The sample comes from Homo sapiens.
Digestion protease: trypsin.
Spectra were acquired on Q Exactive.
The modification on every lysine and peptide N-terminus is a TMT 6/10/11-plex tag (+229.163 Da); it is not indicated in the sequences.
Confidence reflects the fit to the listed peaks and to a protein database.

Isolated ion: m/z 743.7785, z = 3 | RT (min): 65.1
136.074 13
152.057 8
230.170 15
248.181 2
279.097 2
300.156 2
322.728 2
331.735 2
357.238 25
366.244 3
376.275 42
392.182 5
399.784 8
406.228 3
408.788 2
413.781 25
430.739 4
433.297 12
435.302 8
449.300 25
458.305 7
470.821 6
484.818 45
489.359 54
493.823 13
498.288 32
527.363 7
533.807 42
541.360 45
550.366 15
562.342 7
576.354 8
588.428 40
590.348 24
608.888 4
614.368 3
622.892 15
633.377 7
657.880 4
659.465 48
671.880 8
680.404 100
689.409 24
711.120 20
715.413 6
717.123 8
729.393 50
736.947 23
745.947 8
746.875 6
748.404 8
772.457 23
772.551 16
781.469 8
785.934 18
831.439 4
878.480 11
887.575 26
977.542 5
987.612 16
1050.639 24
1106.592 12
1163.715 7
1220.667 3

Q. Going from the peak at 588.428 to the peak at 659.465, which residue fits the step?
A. The gap is 71.037, which matches alanine (A), residue mass 71.037.

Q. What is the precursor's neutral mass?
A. In daltons, 2228.314, from (m/z − 1.00728) × 3.

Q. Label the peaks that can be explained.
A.
376.28 → y1
489.36 → y2
588.43 → y3
659.47 → y4
772.55 → y5
887.58 → y6
1050.64 → y7
1163.72 → y8
322.73 → b2++
406.23 → b3++
498.29 → b5++
533.81 → b6++
590.35 → b7++
671.88 → b8++
729.39 → b9++
785.93 → b10++
357.24 → b3-H3PO4++
413.78 → b4-H3PO4++
449.30 → b5-H3PO4++
484.82 → b6-H3PO4++
541.36 → b7-H3PO4++
622.89 → b8-H3PO4++
680.40 → b9-H3PO4++
736.95 → b10-H3PO4++
711.12 → prec-H3PO4+++
279.10 → int. YD
300.16 → int. DLA
392.18 → int. LYD
136.07 → immonium Y
230.17 → tag ion

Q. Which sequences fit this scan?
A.
- KGS(+79.97)LAALYDLAVLK (0.99)